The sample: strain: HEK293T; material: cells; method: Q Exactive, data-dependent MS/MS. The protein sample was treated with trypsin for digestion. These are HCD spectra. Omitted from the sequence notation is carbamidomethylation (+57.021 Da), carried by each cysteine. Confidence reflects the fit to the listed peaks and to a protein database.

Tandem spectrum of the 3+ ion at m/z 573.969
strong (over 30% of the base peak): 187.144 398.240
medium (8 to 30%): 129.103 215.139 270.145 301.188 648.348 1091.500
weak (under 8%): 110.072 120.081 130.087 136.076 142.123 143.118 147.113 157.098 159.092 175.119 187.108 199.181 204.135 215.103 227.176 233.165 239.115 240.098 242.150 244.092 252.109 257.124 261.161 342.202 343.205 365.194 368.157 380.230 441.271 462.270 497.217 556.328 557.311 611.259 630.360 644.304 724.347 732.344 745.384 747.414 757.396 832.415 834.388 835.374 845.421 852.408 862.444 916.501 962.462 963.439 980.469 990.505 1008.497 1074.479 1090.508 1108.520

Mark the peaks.
147.113 -> y1; 204.135 -> y2; 301.188 -> y3; 398.240 -> y4; 644.304 -> y6; 757.396 -> y7; 1008.497 -> y9; 215.139 -> b2; 129.103 -> y1-H2O; 130.087 -> y1-NH3; 187.108 -> y2-NH3; 380.230 -> y4-H2O; 187.144 -> a2; 242.150 -> int LQ; 252.109 -> int NH; 257.124 -> int QQ; 365.194 -> int INH; 497.217 -> int HIMD; 110.072 -> imm H

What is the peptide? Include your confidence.
- TLQQQINHIMDPPGK (0.99)

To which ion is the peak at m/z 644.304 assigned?
The peak at m/z 644.304 comes from y6, that is, the last 6 residues (MDPPGK), charge 1+.

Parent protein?
Phosphatidate cytidylyltransferase, mitochondrial (TAMM41, Q96BW9), residues 254 to 268.